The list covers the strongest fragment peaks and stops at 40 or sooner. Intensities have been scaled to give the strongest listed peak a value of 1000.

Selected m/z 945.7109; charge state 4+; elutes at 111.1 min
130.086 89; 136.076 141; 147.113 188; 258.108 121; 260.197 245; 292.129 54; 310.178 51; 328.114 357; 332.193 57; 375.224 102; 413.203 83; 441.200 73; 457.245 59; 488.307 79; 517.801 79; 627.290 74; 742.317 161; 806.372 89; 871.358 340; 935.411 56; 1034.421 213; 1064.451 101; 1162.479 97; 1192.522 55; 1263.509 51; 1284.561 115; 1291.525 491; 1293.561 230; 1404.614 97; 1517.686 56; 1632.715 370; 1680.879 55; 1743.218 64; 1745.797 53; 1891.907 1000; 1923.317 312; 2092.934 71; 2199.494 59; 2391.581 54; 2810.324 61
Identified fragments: 130.09 -> y1-NH3; 136.08 -> Y immonium; 147.11 -> y1; 332.19 -> y3; 1680.88 -> y17
Interpretation: FFSDRETFHDIAQAASEFPGAQHYVGGNAALIGQK [60%]
Precursor neutral mass: 3778.814 Da

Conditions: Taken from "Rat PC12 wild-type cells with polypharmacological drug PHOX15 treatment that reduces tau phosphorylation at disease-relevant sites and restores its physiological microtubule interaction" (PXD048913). The specimen is from Rattus norvegicus. Protein digestion was performed with trypsin. Instrument used: Q Exactive.